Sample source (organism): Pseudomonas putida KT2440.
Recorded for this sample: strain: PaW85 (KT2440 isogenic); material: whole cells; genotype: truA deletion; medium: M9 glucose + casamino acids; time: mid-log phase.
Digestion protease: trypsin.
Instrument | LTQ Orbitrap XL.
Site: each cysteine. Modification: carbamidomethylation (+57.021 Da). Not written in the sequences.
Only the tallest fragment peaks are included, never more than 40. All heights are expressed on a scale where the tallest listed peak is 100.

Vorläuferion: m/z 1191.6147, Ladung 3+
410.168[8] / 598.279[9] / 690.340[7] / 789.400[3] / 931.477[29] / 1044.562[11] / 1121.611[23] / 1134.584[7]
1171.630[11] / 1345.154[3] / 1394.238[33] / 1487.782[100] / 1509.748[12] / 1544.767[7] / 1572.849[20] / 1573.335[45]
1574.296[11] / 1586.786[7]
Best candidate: DGPSAGIGMCTALVSALTQIPVRADVAMTGEITLR with an M+1 precursor
Confidence: 0.60
Alternatives: none
Annotated peaks:
m/z 1121.611: y21 2+
m/z 1487.782: y28 2+
m/z 1572.849: y30 2+ +GI
m/z 598.279: b7
m/z 410.168: b5-H2O